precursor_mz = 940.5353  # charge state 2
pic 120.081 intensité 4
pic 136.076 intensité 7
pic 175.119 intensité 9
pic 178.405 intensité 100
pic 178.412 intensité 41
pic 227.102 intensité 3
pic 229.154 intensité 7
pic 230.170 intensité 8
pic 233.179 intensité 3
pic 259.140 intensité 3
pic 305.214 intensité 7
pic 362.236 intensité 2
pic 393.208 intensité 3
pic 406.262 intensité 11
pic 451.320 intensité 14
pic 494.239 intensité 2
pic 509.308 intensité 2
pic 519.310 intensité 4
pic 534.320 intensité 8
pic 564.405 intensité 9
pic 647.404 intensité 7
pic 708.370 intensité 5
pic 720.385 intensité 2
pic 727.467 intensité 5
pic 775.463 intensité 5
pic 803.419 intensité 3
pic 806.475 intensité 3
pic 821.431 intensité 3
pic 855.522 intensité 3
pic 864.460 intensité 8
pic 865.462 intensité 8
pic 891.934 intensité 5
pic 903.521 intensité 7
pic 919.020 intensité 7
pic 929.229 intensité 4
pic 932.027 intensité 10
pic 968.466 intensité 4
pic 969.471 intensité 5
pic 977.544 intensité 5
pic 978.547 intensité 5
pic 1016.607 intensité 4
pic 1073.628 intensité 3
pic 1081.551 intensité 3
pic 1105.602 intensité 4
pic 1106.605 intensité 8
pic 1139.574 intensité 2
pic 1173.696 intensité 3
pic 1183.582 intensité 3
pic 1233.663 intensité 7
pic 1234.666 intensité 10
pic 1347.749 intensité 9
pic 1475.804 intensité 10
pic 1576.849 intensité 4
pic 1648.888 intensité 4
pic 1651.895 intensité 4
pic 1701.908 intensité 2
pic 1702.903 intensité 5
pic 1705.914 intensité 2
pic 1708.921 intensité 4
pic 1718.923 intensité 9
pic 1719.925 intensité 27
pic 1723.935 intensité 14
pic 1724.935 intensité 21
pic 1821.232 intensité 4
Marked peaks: 175.119 (y1 +R); 494.239 (y4 +SMT); 708.370 (y6 +TL); 864.460 (y8 +GV); 977.544 (y9 +L); 1105.602 (y10 +Q); 1233.663 (y11 +Q); 406.262 (b1 +[TMTpro]-T); 534.320 (b2 +Q); 647.404 (b3 +L); 775.463 (b4 +Q); 903.521 (b5 +Q); 1016.607 (b6 +L); 1073.628 (b7 +G); 259.140 (y2-NH3); 932.027 (precursor-NH3^2); 305.214 (whole tag); 865.462 (y8 13C); 978.547 (y9 13C); 1234.666 (y11 13C)
Potential peptides:
#1 [TMTpro]-TQLQQLGVTLSMTR 0.99
Modifications: a TMTpro tag on the N-terminus | Elemental formula: C74[13C]7H143N21[15N]2O25S | Calculated monoisotopic mass: 1879.0522 Da | Mass error: +2.1 ppm | Cleavages seen: 10 of 13 | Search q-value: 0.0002 | Organism: Homo sapiens | Residues whose order the peaks leave open: T9-L10, S11-T13

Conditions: The sample derives from Homo sapiens. Peptides were generated by digestion with trypsin. Instrument: Orbitrap Fusion Lumos; fragmentation: HCD.